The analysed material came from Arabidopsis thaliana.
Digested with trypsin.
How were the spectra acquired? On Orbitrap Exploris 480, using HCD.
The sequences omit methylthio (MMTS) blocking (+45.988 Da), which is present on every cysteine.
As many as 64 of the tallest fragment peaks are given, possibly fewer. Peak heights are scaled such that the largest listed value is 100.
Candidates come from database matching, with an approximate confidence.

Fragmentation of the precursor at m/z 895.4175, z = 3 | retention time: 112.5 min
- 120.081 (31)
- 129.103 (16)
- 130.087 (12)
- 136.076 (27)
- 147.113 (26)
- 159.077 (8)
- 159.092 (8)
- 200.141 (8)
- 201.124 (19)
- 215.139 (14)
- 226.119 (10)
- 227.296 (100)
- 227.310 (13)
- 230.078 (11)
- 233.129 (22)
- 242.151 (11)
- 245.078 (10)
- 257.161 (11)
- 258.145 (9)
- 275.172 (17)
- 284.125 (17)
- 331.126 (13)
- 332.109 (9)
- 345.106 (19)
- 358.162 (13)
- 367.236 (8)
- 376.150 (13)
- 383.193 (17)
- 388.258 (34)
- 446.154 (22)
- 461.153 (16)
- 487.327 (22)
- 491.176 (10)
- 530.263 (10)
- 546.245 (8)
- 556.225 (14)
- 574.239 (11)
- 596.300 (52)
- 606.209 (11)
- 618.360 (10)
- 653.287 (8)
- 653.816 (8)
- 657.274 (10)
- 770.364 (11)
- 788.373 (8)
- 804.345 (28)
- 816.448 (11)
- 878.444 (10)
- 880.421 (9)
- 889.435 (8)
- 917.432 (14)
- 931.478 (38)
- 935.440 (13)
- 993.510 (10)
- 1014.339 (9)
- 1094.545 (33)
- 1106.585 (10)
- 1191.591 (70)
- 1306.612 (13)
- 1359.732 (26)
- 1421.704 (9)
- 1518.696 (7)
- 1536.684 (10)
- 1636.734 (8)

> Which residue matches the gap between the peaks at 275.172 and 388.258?
The spacing of 113.086 matches leucine or isoleucine (L/I), whose residue mass is 113.084.

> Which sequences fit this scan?
ISEDEITFLTGGDDPYDDDVVLQK
P(correct): 99%

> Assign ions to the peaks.
y10+ (1191.591); y10++ (596.300); y8+ (931.478); y3+ (388.258); y9+ (1094.545); imm F (120.081); imm Y (136.076); y1+ (147.113); y4+ (487.327); b2+ (201.124); int. GGDD (345.106); y2+ (275.172); y1-H2O+ (129.103); int. SEDE (461.153); b8-H2O+ (917.432); int. IT (215.139); b5-H2O+ (556.225); b8+ (935.440); int. DEI (358.162); int. DPY (376.150); int. TGGD (331.126); y11+ (1306.612); y1-NH3+ (130.087); b5+ (574.239); y7+ (816.448); int. PYDDD (606.209); b7-H2O+ (770.364); int. GGD (230.078); int. LQ (242.151); y2-H2O+ (257.161); int. ED (245.078); int. DDPY (491.176); y2-NH3+ (258.145); int. SED (332.109); a5+ (546.245); int. TG (159.077); b7+ (788.373); y15+ (1636.734); y11++ (653.816)

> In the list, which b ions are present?
b2, b5, b7 and b8.

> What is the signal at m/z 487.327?
What appears at m/z 487.327 is y4+, namely the last 4 residues (VLQK), charge 1+.

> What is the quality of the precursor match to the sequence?
Calculated m/z 895.4202 implies an error of -3.0 ppm.